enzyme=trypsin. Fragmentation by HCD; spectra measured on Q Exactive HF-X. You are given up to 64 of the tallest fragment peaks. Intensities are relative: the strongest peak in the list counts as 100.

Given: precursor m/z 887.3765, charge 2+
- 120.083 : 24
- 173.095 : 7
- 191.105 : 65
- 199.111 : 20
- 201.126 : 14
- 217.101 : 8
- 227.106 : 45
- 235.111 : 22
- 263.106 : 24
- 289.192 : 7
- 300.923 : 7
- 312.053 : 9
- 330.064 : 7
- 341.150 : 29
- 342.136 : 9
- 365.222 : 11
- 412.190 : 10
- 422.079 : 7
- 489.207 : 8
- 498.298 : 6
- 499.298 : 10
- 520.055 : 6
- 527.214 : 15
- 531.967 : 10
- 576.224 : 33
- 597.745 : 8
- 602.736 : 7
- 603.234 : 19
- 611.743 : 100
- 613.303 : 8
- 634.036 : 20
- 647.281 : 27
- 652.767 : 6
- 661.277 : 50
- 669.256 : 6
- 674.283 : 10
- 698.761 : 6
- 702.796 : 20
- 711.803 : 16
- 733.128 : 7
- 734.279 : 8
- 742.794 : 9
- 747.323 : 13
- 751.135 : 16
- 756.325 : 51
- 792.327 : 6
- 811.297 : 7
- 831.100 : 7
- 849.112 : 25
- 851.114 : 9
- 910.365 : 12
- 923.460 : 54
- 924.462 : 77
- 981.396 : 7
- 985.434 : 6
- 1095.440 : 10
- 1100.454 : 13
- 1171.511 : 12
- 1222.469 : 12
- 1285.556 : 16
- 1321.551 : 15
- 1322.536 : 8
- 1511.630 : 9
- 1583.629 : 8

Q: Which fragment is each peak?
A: 191.105: y2, 613.303: y6, 985.434: y9, 1100.454: y10, 1171.511: y11, 1285.556: y12, 1511.630: y14, 756.325: y14^2, 263.106: b2, 489.207: b4, 603.234: b5, 674.283: b6, 742.794: b13^2, 1583.629: b14, 792.327: b14^2, 173.095: y2-H2O, 747.323: y14-H2O^2, 698.761: b12-NH3^2, 734.279: b13-NH3^2, 235.111: a2, 341.150: internal PEN, 342.136: internal DPE, 412.190: internal PENA, 527.214: internal PENAD, 120.083: imm(F)

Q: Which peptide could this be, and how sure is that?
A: FDPENADNEEHDAVTA
Confidence: 99%

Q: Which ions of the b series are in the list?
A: b2, b4, b5, b6, b13 and b14.

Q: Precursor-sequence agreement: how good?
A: The mass error is +14.6 ppm, as the calculated m/z is 887.3636.